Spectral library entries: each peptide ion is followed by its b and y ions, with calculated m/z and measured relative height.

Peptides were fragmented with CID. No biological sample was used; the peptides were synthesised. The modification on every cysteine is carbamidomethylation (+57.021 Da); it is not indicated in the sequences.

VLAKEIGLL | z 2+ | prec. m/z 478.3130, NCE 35
213.160 ... 28.00 [b2]
245.186 ... 3.00 [y2]
284.197 ... 4.00 [b3]
302.207 ... 5.00 [y3]
412.766 ... 22.00 [b8++]
415.292 ... 2.00 [y4]
428.779 ... 4.00 [y8++]
541.334 ... 2.00 [b5]
654.419 ... 14.00 [b6]
672.429 ... 9.00 [y6]
711.440 ... 11.00 [b7]
743.466 ... 100.00 [y7]
824.524 ... 48.00 [b8]
856.550 ... 4.00 [y8]

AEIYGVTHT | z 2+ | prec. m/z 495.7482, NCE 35
201.087 ... 49.00 [b2]
257.124 ... 5.00 [y2]
314.171 ... 35.01 [b3]
339.166 ... 2.00 [y6++]
358.172 ... 21.00 [y3]
395.708 ... 39.99 [y7++]
436.219 ... 29.00 [b8++]
457.241 ... 11.00 [y4]
460.230 ... 4.00 [y8++]
477.234 ... 45.00 [b4]
514.262 ... 68.02 [y5]
534.256 ... 7.00 [b5]
633.324 ... 17.00 [b6]
677.325 ... 100.00 [y6]
734.372 ... 4.00 [b7]
790.409 ... 74.02 [y7]
871.431 ... 14.00 [b8]

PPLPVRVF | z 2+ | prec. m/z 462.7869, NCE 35
166.086 ... 1.00 [y1]
195.113 ... 4.00 [b2]
308.197 ... 17.00 [b3]
309.192 ... 21.00 [y5++]
330.713 ... 8.00 [b6++]
365.734 ... 10.00 [y6++]
380.247 ... 5.00 [b7++]
405.250 ... 3.00 [b4]
414.261 ... 39.99 [y7++]
421.256 ... 2.00 [y3]
520.324 ... 4.00 [y4]
617.377 ... 100.00 [y5]
730.461 ... 16.00 [y6]
827.514 ... 30.00 [y7]

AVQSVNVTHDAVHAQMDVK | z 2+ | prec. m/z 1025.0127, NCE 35
468.749 ... 1.00 [b9++]
485.272 ... 1.00 [b5]
492.249 ... 3.00 [y4]
599.315 ... 2.00 [b6]
620.307 ... 4.00 [y5]
676.325 ... 1.00 [y12++]
679.844 ... 2.00 [b13++]
691.344 ... 10.00 [y6]
698.383 ... 4.00 [b7]
715.363 ... 2.00 [b14++]
779.392 ... 11.00 [b15++]
782.880 ... 6.00 [y14++]
799.431 ... 2.00 [b8]
828.403 ... 21.00 [y7]
832.415 ... 4.00 [y15++]
844.912 ... 7.00 [b16++]
875.931 ... 7.00 [y16++]
902.426 ... 100.00 [b17++]
927.472 ... 5.00 [y8]
936.490 ... 6.00 [b9]
939.960 ... 3.00 [y17++]
951.960 ... 36.01 [b18++]
989.494 ... 5.00 [y18++]
998.509 ... 18.01 [y9]
1051.517 ... 12.00 [b10]
1113.536 ... 11.00 [y10]
1122.554 ... 9.00 [b11]
1221.622 ... 27.00 [b12]
1250.595 ... 13.00 [y11]
1351.642 ... 24.00 [y12]
1358.681 ... 12.00 [b13]
1429.718 ... 10.00 [b14]
1450.711 ... 5.00 [y13]
1557.777 ... 6.00 [b15]
1564.754 ... 10.00 [y14]
1688.817 ... 2.00 [b16]
1750.854 ... 2.00 [y16]
1803.844 ... 2.00 [b17]

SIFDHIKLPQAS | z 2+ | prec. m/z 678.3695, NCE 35
201.123 ... 2.00 [b2]
305.146 ... 1.00 [y3]
348.192 ... 1.00 [b3]
402.198 ... 48.00 [y4]
447.264 ... 18.01 [y8++]
463.219 ... 4.00 [b4]
504.777 ... 7.00 [y9++]
515.282 ... 17.00 [y5]
526.300 ... 4.00 [b9++]
578.311 ... 45.00 [y10++]
590.330 ... 30.00 [b10++]
600.278 ... 21.00 [b5]
625.848 ... 100.00 [b11++]
634.854 ... 7.00 [y11++]
643.377 ... 40.99 [y6]
713.362 ... 45.00 [b6]
756.461 ... 25.00 [y7]
841.457 ... 17.00 [b7]
893.520 ... 18.99 [y8]
954.541 ... 62.99 [b8]
1008.547 ... 9.00 [y9]
1051.594 ... 5.00 [b9]
1155.616 ... 6.00 [y10]
1179.652 ... 2.00 [b10]

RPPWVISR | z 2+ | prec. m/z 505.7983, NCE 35
175.119 ... 13.95 [y1]
237.655 ... 2.33 [y4++]
254.161 ... 6.98 [b2]
262.151 ... 2.33 [y2]
375.235 ... 4.65 [y3]
379.221 ... 11.63 [y6++]
418.742 ... 2.33 [b7++]
427.748 ... 46.51 [y7++]
474.303 ... 6.98 [y4]
537.293 ... 4.65 [b4]
636.362 ... 16.28 [b5]
660.383 ... 6.98 [y5]
749.446 ... 25.59 [b6]
757.436 ... 23.25 [y6]
836.478 ... 25.59 [b7]
854.488 ... 100.00 [y7]

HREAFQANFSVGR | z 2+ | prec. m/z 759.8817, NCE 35
232.140 ... 3.45 [y2]
294.167 ... 34.47 [b2]
331.209 ... 10.35 [y3]
385.191 ... 3.45 [b6++]
418.241 ... 13.79 [y4]
423.210 ... 10.35 [b3]
477.731 ... 13.79 [b8++]
494.247 ... 6.90 [b4]
548.780 ... 3.45 [y10++]
551.265 ... 17.24 [b9++]
565.309 ... 17.24 [y5]
594.781 ... 24.13 [b10++]
613.302 ... 17.24 [y11++]
641.315 ... 24.13 [b5]
644.315 ... 13.79 [b11++]
672.826 ... 6.90 [b12++]
679.352 ... 17.24 [y6]
691.352 ... 34.47 [y12++]
750.389 ... 82.76 [y7]
769.374 ... 13.79 [b6]
840.411 ... 17.24 [b7]
878.448 ... 20.69 [y8]
954.454 ... 20.69 [b8]
1025.516 ... 27.59 [y9]
1096.553 ... 55.18 [y10]
1101.522 ... 17.24 [b9]
1188.554 ... 6.90 [b10]
1225.596 ... 100.00 [y11]
1287.623 ... 10.35 [b11]
1344.644 ... 27.59 [b12]

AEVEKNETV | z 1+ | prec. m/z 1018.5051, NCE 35
300.155 ... 5.00 [b3]
429.198 ... 15.00 [b4]
557.293 ... 21.00 [b5]
590.314 ... 26.00 [y5]
671.336 ... 34.01 [b6]
719.357 ... 22.00 [y6]
800.378 ... 100.00 [b7]
818.425 ... 39.99 [y7]
901.426 ... 62.01 [b8]
947.468 ... 4.00 [y8]

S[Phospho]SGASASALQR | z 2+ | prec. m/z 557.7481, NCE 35
175.119 ... 25.00 [y1]
255.038 ... 27.00 [b2]
287.669 ... 3.00 [y5++]
303.178 ... 49.00 [y2]
312.059 ... 28.00 [b3]
323.188 ... 3.00 [y6++]
366.704 ... 1.00 [y7++]
383.096 ... 30.00 [b4]
402.222 ... 7.00 [y8++]
416.262 ... 39.99 [y3]
430.733 ... 11.00 [y9++]
470.128 ... 37.99 [b5]
474.249 ... 12.00 [y10++]
487.299 ... 52.98 [y4]
541.165 ... 22.00 [b6]
574.331 ... 100.00 [y5]
628.197 ... 14.00 [b7]
645.368 ... 77.98 [y6]
699.234 ... 5.00 [b8]
732.400 ... 85.01 [y7]
803.437 ... 18.99 [y8]
812.319 ... 7.00 [b9]
860.458 ... 8.00 [y9]
940.377 ... 14.00 [b10]

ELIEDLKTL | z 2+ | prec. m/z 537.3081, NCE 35
233.150 ... 46.00 [y2]
243.134 ... 38.99 [b2]
356.218 ... 12.00 [b3]
359.703 ... 3.00 [y6++]
361.245 ... 72.02 [y3]
416.245 ... 42.99 [y7++]
471.761 ... 6.00 [b8++]
472.787 ... 5.00 [y8++]
474.329 ... 30.00 [y4]
485.261 ... 7.00 [b4]
589.356 ... 62.01 [y5]
600.288 ... 8.00 [b5]
713.372 ... 20.00 [b6]
718.398 ... 100.00 [y6]
831.482 ... 49.00 [y7]
841.467 ... 26.00 [b7]
942.514 ... 15.00 [b8]